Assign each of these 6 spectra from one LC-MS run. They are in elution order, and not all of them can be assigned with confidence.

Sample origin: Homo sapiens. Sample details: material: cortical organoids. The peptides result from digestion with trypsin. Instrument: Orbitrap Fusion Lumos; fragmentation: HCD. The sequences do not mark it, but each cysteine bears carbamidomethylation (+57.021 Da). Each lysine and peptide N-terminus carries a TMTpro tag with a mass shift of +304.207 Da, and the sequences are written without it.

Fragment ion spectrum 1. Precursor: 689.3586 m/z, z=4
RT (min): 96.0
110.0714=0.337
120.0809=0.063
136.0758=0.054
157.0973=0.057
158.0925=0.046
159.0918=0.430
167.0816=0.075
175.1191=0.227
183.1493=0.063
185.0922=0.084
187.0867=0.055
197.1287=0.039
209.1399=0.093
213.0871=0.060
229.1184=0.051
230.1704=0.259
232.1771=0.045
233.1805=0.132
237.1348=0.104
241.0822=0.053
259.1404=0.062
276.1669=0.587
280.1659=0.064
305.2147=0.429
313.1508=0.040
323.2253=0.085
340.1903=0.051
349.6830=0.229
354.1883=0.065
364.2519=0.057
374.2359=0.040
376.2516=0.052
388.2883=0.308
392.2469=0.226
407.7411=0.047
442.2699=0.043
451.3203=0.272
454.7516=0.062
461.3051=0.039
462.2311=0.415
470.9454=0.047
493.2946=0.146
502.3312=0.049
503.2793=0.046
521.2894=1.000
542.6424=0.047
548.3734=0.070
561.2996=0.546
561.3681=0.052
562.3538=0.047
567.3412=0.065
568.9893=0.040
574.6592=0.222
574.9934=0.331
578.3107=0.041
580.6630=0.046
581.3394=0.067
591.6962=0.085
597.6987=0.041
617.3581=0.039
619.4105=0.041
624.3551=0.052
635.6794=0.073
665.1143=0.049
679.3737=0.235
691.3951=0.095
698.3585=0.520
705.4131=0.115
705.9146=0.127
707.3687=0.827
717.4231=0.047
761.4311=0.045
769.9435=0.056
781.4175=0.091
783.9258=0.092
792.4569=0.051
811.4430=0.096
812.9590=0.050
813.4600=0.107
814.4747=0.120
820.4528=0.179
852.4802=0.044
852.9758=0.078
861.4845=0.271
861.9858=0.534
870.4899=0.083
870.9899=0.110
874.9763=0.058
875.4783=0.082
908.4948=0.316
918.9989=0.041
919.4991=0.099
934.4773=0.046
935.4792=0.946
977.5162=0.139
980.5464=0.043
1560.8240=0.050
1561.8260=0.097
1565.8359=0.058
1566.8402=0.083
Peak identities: {"521.2894": "b2", "935.4792": "b5", "707.3687": "b3", "276.1669": "y2", "561.2996": "y5", "861.9858": "y13-H3PO4(2+)+i", "698.3585": "y6", "159.0918": "immonium W", "305.2147": "intact tag", "462.2311": "y4", "110.0714": "immonium H", "908.4948": "y8", "861.4845": "y13-H3PO4(2+)", "679.3737": "a3", "349.6830": "y6(2+)", "175.1191": "y1", "392.2469": "b1", "820.4528": "b4", "493.2946": "a2", "977.5162": "y9-H3PO4", "705.9146": "y10-H3PO4(2+)+i", "705.4131": "y10-H3PO4(2+)", "237.1348": "int. HV", "811.4430": "y7", "209.1399": "int. HV-CO", "185.0922": "int. PS", "875.4783": "b10-H3PO4(2+)+i", "167.0816": "int. PS-H2O", "454.7516": "y8(2+)", "259.1404": "y2-NH3", "213.0871": "int. DP", "874.9763": "b10-H3PO4(2+)", "157.0973": "int. VG", "364.2519": "a1", "561.3681": "int. QK", "229.1184": "int. LD", "792.4569": "a4", "812.9590": "y12-H3PO4(2+)", "158.0925": "y1-NH3", "918.9989": "y14-H3PO4(2+)", "313.1508": "int. PSQ"}
Rank 1: SEWLDPSQKS(ph)PLHVGETR, 0.98

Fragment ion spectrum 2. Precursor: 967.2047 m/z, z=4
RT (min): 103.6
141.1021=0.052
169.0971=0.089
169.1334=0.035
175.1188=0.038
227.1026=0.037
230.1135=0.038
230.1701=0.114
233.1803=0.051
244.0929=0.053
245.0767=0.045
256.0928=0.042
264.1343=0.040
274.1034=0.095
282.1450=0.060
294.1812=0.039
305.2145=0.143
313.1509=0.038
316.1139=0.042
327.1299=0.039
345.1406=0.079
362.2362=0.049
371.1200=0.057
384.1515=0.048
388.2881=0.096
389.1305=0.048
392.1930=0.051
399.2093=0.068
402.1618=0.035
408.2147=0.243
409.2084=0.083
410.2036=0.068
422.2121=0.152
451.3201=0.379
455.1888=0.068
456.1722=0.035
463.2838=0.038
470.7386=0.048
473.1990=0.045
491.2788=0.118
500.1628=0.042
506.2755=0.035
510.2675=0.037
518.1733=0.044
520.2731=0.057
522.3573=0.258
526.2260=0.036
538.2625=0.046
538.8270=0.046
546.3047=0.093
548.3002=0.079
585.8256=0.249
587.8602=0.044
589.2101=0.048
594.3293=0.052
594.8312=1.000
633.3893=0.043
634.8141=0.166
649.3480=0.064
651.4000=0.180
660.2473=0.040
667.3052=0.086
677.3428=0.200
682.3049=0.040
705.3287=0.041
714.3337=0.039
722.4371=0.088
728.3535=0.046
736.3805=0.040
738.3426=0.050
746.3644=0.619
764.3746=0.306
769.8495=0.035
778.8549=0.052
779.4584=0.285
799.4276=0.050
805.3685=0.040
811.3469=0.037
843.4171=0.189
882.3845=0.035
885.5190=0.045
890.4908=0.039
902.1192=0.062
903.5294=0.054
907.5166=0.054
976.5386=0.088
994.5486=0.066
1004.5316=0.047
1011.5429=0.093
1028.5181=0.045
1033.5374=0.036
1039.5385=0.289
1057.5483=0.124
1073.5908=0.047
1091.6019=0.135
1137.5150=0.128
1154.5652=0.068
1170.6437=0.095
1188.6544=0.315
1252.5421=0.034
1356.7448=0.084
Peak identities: {"594.8312": "y9(2+)", "746.3644": "b5-H3PO4", "451.3201": "y1", "1188.6544": "y9", "1039.5385": "b8-H3PO4", "779.4584": "y5", "522.3573": "y2", "585.8256": "y9-H2O(2+)", "677.3428": "b4", "843.4171": "b6-H3PO4", "651.4000": "y3", "305.2145": "intact tag", "1091.6019": "y8", "1137.5150": "b8", "491.2788": "b2", "1170.6437": "y9-H2O", "274.1034": "int. GTD", "546.3047": "y8(2+)", "169.0971": "int. PA", "976.5386": "y7-H2O", "722.4371": "y4", "1356.7448": "y11", "345.1406": "int. ATGD", "548.3002": "b3", "410.2036": "int. PPSQ", "994.5486": "y7", "649.3480": "a4", "282.1450": "int. PPS", "907.5166": "y6", "244.0929": "int. GDA", "141.1021": "int. PA-CO", "362.2362": "b1", "1073.5908": "y8-H2O", "538.2625": "int. PPSQGA", "245.0767": "int. DE", "633.3893": "y3-H2O", "256.0928": "int. GTD-H2O", "316.1139": "int. EGE", "264.1343": "int. PPS-H2O", "294.1812": "int. PPV", "890.4908": "y6-NH3", "463.2838": "a2", "230.1135": "int. GAT", "313.1509": "int. PSQ", "227.1026": "int. EP"}
Rank 1: GEGES(ph)PPVNGTDEAAGATGDAIEPAPPSQGAEAK, 0.90

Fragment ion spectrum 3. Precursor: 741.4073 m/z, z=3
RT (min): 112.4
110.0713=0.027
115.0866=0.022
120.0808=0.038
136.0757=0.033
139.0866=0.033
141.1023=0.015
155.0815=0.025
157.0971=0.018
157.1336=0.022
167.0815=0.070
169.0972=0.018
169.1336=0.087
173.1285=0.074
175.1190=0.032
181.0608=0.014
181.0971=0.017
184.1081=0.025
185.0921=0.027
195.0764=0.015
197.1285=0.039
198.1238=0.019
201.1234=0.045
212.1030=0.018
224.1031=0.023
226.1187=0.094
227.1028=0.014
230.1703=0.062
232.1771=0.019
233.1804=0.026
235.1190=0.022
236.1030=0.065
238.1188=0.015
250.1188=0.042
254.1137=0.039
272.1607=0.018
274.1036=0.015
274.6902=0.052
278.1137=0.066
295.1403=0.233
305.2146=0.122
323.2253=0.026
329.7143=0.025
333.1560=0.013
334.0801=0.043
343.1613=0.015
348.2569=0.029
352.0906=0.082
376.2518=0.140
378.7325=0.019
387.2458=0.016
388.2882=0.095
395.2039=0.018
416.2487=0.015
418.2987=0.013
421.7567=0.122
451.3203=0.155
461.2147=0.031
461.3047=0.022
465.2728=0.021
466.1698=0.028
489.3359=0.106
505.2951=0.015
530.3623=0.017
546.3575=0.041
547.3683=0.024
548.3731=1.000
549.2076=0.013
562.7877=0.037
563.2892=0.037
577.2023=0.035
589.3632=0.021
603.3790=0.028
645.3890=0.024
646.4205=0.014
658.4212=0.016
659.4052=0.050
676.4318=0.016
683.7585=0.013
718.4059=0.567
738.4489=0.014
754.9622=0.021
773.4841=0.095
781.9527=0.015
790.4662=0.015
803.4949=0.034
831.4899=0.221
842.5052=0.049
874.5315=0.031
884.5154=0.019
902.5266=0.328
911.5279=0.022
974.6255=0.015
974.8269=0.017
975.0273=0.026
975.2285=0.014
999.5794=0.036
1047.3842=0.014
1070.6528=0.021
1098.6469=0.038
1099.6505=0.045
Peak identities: {"548.3731": "y2", "718.4059": "b5", "902.5266": "b7", "831.4899": "b6", "451.3203": "y1", "376.2518": "b1", "305.2146": "intact tag", "421.7567": "y5-H3PO4(2+)", "489.3359": "b2", "773.4841": "y4", "226.1187": "int. PQ", "169.1336": "int. PV-CO", "352.0906": "int. PSS(ph)", "167.0815": "int. PS-H2O", "274.6902": "y2(2+)", "659.4052": "y3-NH3", "842.5052": "y5-H3PO4", "1099.6505": "b9+i", "334.0801": "int. PSS(ph)-H2O", "546.3575": "b3", "197.1285": "int. PV", "1098.6469": "b9", "563.2892": "y7(2+)+i", "562.7877": "y7(2+)", "999.5794": "b8", "577.2023": "int. PSS(ph)PQ", "803.4949": "a6", "874.5315": "a7", "348.2569": "a1", "603.3790": "b4", "185.0921": "int. PS", "1070.6528": "a9", "465.2728": "y6-H3PO4(2+)", "378.7325": "y4-NH3(2+)", "884.5154": "b7-H2O", "198.1238": "int. PQ-CO", "169.0972": "int. AP", "157.0971": "int. PS-CO", "530.3623": "y2-H2O", "676.4318": "y3", "658.4212": "y3-H2O", "387.2458": "y4(2+)", "343.1613": "int. LGGD", "141.1023": "int. AP-CO"}
Rank 1: ALGGDLAPVPSS(ph)PQPK, 0.95

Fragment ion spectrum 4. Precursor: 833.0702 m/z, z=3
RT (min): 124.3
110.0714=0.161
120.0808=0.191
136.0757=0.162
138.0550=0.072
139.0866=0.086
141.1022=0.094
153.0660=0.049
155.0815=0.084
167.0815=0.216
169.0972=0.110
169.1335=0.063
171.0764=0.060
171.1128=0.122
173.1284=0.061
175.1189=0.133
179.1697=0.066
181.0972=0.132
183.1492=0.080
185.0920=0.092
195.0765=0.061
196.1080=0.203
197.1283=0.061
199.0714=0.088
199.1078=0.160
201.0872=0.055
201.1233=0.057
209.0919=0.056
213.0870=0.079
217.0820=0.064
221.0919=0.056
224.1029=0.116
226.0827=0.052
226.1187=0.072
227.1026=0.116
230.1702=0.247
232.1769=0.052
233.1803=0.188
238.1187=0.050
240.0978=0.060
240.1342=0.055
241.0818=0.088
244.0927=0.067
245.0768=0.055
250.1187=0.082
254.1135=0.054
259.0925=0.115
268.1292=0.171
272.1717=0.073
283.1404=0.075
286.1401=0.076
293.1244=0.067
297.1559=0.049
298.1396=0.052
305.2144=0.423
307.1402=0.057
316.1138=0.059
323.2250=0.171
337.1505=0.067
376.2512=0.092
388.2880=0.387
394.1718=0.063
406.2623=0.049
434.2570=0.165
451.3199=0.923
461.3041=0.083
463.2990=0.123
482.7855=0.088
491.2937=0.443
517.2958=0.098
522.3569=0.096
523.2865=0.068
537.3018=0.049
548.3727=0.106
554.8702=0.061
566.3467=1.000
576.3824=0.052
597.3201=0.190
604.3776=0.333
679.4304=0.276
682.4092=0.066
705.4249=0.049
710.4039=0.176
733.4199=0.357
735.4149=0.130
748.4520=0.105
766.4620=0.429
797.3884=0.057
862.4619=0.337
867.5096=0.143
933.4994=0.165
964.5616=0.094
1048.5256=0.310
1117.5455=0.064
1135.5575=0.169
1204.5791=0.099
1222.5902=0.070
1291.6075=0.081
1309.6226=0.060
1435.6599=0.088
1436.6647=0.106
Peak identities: {"566.3467": "y2", "451.3199": "y1", "491.2937": "b1", "766.4620": "y4", "305.2144": "intact tag", "733.4199": "b3", "862.4619": "b4", "604.3776": "b2", "1048.5256": "b6", "679.4304": "y3", "268.1292": "int. PTS-H2O", "1135.5575": "b7", "933.4994": "b5", "434.2570": "y5(2+)", "199.1078": "int. PT", "867.5096": "y5", "181.0972": "int. PT-H2O", "463.2990": "a1", "171.1128": "int. PT-CO", "259.0925": "int. EE", "1436.6647": "b11-H3PO4+i", "748.4520": "y4-H2O", "1204.5791": "b8-H2O", "517.2958": "y7-H3PO4(2+)", "964.5616": "y6", "1435.6599": "b11-H3PO4", "241.0818": "int. EE-H2O", "482.7855": "y6(2+)", "1291.6075": "b9-H2O", "286.1401": "int. PTS", "1222.5902": "b8", "1117.5455": "b7-H2O", "173.1284": "int. SI-CO", "1309.6226": "b9", "316.1138": "int. EAD", "201.1233": "int. SI", "201.0872": "int. EA", "576.3824": "a2", "705.4249": "a3"}
Rank 1: WLEEADSSSGS(ph)PTSIDK, 0.95

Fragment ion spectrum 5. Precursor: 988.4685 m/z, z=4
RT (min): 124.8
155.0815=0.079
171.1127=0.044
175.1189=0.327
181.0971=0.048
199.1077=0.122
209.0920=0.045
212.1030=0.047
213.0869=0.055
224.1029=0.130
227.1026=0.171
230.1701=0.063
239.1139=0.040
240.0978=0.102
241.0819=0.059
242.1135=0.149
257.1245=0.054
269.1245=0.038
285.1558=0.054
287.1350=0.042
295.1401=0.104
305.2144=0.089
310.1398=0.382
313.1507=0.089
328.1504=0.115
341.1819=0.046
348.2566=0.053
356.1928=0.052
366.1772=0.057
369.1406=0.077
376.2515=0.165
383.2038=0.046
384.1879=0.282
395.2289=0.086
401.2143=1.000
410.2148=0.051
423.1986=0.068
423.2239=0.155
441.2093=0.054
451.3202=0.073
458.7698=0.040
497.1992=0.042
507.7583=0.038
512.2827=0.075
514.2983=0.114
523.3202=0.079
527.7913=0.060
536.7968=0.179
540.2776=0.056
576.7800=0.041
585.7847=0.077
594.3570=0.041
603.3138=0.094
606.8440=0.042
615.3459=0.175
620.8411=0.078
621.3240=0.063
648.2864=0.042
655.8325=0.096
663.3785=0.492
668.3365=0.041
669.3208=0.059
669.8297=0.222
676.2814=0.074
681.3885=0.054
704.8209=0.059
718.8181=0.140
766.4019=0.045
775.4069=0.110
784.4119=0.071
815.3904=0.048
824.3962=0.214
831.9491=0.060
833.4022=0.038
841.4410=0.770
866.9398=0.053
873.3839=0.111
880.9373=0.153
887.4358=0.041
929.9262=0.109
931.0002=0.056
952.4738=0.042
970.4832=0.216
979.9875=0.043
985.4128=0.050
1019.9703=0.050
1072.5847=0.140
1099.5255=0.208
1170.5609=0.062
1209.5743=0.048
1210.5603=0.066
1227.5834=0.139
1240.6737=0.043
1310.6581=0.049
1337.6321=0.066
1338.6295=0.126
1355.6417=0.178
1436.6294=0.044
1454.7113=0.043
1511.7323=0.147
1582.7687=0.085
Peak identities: {"401.2143": "y3", "841.4410": "y7", "663.3785": "b4-H3PO4", "310.1398": "int. PPD", "175.1189": "y1", "384.1879": "y3-NH3", "669.8297": "b10-H3PO4(2+)", "970.4832": "y8", "824.3962": "b13-H3PO4(2+)", "1099.5255": "y9", "1355.6417": "y11", "615.3459": "y5", "227.1026": "int. EP", "376.2515": "b1", "423.2239": "int. PPDL", "880.9373": "b14-H3PO4(2+)", "242.1135": "int. PGS", "1511.7323": "y13", "718.8181": "b10(2+)", "1227.5834": "y10", "224.1029": "int. PGS-H2O", "199.1077": "int. PT", "328.1504": "int. PET", "514.2983": "y4", "873.3839": "b13(2+)", "929.9262": "b14(2+)", "305.2144": "intact tag", "313.1507": "int. PGSA", "1582.7687": "y14", "155.0815": "int. PG", "523.3202": "b2", "585.7847": "b8-H3PO4(2+)", "676.2814": "int. PRSS(ph)PA", "1210.5603": "y10-NH3", "1337.6321": "y11-H2O", "621.3240": "int. PPDLPT", "1170.5609": "b8-H3PO4", "669.3208": "y11-H2O(2+)", "213.0869": "int. PD", "441.2093": "int. PGSAAG", "285.1558": "int. GVQ", "257.1245": "int. QQ", "348.2566": "a1", "356.1928": "int. VQQ", "1019.9703": "b16-H2O(2+)", "181.0971": "int. PT-H2O", "383.2038": "y3-H2O", "209.0920": "int. EP-H2O", "171.1127": "int. PT-CO", "1436.6294": "b10", "979.9875": "b16-H3PO4(2+)", "1454.7113": "y12", "952.4738": "y8-H2O", "287.1350": "y2-NH3", "594.3570": "b3", "458.7698": "b6-H3PO4(2+)", "507.7583": "b6(2+)"}
Rank 1: AFAS(ph)PRSS(ph)PAPPDLPTPGSAAGVQQEEPETIPER, 0.75; AFAS(ph)PRS(ph)SPAPPDLPTPGSAAGVQQEEPETIPER, 0.15; AFASPRS(ph)S(ph)PAPPDLPTPGSAAGVQQEEPETIPER, 0.05

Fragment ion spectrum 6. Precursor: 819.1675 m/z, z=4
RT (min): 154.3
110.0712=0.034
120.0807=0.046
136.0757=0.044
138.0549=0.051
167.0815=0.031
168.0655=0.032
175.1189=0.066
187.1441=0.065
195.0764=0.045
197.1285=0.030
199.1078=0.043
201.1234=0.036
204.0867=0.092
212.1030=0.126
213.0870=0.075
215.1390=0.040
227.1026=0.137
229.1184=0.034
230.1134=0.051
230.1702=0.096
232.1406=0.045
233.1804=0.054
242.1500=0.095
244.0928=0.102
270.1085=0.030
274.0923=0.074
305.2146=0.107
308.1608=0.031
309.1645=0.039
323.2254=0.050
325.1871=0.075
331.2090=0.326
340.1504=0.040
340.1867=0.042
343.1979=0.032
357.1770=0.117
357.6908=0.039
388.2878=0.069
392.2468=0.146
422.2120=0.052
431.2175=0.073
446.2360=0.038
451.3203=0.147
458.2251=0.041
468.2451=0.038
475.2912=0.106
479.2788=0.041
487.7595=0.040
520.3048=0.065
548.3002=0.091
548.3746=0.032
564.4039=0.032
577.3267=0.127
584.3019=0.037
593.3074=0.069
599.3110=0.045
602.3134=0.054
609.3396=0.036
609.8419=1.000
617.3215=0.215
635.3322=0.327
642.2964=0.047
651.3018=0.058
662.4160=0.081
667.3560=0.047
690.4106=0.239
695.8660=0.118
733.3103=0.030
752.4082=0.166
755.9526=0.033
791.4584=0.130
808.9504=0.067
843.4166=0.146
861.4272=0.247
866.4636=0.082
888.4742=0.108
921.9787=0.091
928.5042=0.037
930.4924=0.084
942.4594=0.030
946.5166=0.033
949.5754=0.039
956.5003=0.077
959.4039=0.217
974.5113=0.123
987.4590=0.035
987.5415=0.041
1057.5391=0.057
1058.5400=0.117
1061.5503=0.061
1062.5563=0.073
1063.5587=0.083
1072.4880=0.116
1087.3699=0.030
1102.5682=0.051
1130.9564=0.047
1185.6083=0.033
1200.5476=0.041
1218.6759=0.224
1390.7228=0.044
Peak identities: {"609.8419": "y9(2+)", "635.3322": "b4-H3PO4", "331.2090": "y3", "861.4272": "b6-H3PO4", "1218.6759": "y9", "959.4039": "b6", "752.4082": "y12(2+)", "392.2468": "b1", "227.1026": "int. PE", "212.1030": "int. QT-H2O", "974.5113": "b7-H3PO4", "695.8660": "y11(2+)", "357.1770": "int. LQD", "1072.4880": "b7", "888.4742": "int. PGDKAD", "305.2146": "intact tag", "475.2912": "y6(2+)", "244.0928": "int. QD", "242.1500": "int. LQ", "921.9787": "y15-NH3(2+)", "548.3002": "b3-H3PO4", "930.4924": "y15(2+)", "866.4636": "y14(2+)", "213.0870": "int. DP", "325.1871": "int. LQT-H2O", "808.9504": "y13(2+)", "175.1189": "y1", "187.1441": "int. TL-CO", "1102.5682": "b8-H3PO4", "230.1134": "int. QT", "667.3560": "y10(2+)", "232.1406": "y2", "1390.7228": "y11", "199.1078": "int. PE-CO", "340.1867": "int. PEL", "458.2251": "int. TLQD", "479.2788": "b2", "1200.5476": "b8", "215.1390": "int. TL", "949.5754": "y6", "446.2360": "y4", "468.2451": "int. PELQ", "201.1234": "int. DI-CO", "229.1184": "int. DI", "343.1979": "int. LQT", "270.1085": "int. GDP", "733.3103": "b4", "197.1285": "int. TL-H2O"}
Rank 1: SSS(ph)SPELQTLQDILGDPGDKADVGR, 0.50; SSSS(ph)PELQTLQDILGDPGDKADVGR, 0.45